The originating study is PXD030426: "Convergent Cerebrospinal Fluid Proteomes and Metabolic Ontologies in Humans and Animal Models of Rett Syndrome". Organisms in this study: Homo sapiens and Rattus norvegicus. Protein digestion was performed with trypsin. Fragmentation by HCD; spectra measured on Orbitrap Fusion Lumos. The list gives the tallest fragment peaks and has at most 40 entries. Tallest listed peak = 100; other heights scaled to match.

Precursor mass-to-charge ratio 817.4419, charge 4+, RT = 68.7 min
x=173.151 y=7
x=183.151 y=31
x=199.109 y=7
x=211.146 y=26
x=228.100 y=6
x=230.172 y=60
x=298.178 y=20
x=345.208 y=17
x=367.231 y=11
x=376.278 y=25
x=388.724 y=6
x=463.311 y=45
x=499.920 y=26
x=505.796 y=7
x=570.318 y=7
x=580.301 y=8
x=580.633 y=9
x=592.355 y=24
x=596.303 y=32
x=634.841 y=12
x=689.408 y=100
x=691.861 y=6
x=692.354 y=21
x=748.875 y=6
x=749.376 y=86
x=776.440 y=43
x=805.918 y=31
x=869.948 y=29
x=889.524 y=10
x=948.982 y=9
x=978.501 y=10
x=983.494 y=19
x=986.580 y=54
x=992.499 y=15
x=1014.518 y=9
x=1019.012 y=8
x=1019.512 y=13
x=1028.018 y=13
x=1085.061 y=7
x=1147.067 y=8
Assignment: (tmt)-HNDGK(tmt)EENDIQTGSALLPLSPESK(tmt)
Confidence: almost certain
Not ruled out: nothing close
Theoretical neutral mass: 3265.7399 Da | Mass error: -0.4 ppm | Cleavages seen: 19 of 23 | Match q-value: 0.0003 | Protein: Receptor-type tyrosine-protein phosphatase zeta (PTPRZ1, P23471) | Precursor neutral mass: 3265.738 Da
Annotated peaks:
y1 376.278
y2 463.311
y3 592.355
y4 689.408
y4 2+ 345.208
y5 776.440
y5 2+ 388.724
y6 889.524
y7 986.580
b1 367.231
b3 596.303
b5 2+ 505.796
b6 2+ 570.318
b7 2+ 634.841
b8 2+ 691.861
b9 2+ 749.376
b9 3+ 499.920
b10 2+ 805.918
b11 2+ 869.948
b11 3+ 580.301
b13 2+ 948.982
b14 2+ 992.499
b15 2+ 1028.018
b14-H2O 2+ 983.494
b15-H2O 2+ 1019.012
b15-NH3 2+ 1019.512
int LP-CO 183.151
int LP 211.146
int PLS 298.178
whole tag 230.172
b11 3+ isotope 580.633